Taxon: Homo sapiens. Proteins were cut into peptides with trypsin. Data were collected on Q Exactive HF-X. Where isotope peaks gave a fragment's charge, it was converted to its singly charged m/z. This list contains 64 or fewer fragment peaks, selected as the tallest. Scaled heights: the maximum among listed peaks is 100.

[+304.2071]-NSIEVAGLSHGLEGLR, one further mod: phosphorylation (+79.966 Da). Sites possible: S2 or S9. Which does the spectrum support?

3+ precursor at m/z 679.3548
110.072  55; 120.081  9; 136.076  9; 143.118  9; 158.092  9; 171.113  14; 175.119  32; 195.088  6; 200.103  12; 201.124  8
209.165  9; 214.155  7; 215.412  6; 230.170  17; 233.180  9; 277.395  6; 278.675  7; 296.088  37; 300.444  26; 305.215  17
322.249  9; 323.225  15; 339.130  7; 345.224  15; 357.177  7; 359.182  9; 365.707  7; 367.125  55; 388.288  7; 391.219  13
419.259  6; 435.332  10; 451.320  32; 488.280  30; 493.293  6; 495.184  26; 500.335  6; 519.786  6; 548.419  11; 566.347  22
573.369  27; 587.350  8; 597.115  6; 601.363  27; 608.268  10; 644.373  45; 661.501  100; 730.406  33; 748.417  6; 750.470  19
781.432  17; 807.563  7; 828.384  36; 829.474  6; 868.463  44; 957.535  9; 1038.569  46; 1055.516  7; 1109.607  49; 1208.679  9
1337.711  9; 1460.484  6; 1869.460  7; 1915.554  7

The site of modification is S2; the peptide is [+304.2071]-NS[+79.9663]IEVAGLSHGLEGLR. Modification at S2 explains y8 at 868.463, y10 at 1038.569 and y11 at 1109.607; modification at S9 does not.

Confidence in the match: 0.99
Fragment annotation: 175.119 -> y1; 345.224 -> y3; 587.350 -> y5; 644.373 -> y6; 781.432 -> y7; 391.219 -> y7²⁺; 868.463 -> y8; 1038.569 -> y10; 519.786 -> y10²⁺; 1109.607 -> y11; 1208.679 -> y12; 1337.711 -> y13; 419.259 -> b1; 828.384 -> b4; 1055.516 -> b7; 158.092 -> y1-NH3; 488.280 -> b2-H3PO4; 601.363 -> b3-H3PO4; 730.406 -> b4-H3PO4; 829.474 -> b5-H3PO4; 957.535 -> b7-H3PO4; 143.118 -> int VA-CO; 171.113 -> int VA; 195.088 -> int HG; 201.124 -> int LS; 357.177 -> int EVAG; 110.072 -> immonium H; 305.215 -> cleaved tag